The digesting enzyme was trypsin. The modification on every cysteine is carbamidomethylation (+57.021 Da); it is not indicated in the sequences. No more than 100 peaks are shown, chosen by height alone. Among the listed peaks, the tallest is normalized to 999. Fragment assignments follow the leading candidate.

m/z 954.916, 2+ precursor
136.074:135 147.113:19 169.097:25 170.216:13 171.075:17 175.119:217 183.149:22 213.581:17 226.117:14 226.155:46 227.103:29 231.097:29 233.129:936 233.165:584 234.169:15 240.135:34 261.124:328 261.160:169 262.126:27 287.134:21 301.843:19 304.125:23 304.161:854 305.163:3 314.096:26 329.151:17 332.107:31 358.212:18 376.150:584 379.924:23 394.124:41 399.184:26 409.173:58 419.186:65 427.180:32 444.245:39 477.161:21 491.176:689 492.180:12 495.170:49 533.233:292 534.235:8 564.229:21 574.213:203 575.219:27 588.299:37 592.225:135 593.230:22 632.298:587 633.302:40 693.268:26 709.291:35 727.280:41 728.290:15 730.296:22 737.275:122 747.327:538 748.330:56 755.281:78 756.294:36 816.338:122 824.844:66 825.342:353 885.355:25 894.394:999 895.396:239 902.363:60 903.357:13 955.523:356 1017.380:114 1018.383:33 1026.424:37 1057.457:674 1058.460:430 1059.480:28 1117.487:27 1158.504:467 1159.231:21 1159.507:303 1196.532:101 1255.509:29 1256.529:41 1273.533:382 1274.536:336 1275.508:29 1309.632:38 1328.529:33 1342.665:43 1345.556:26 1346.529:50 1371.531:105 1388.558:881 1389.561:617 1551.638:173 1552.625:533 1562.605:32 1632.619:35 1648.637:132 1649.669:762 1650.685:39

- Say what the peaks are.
  136.074 immonium Y
175.119 y1
233.129 internal PY-CO
233.165 a2
234.169 a2 13C
261.124 internal PY
261.160 b2
262.126 internal PY 13C
287.134 y2-NH3
304.161 y2
305.163 y2 13C
314.096 internal DDT-H2O
332.107 internal DDT
358.212 b3
376.150 internal PYD
394.124 internal YDD
419.186 y3
491.176 internal PYDD
492.180 internal PYDD 13C
495.170 internal YDDT
533.233 y4
534.235 y4 13C
592.225 internal PYDDT
593.230 internal PYDDT 13C
632.298 y5
633.302 y5 13C
730.296 y6-NH3
747.327 y6
748.330 y6 13C
824.844 y13(2+)
894.394 y7
895.396 y7 13C
1057.457 y8
1058.460 y8 13C
1158.504 y9
1159.507 y9 13C
1273.533 y10
1274.536 y10 13C
1371.531 y11-NH3
1388.558 y11
1389.561 y11 13C

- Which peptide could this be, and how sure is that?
  FLPYDDTYFDVNDER, probability 0.99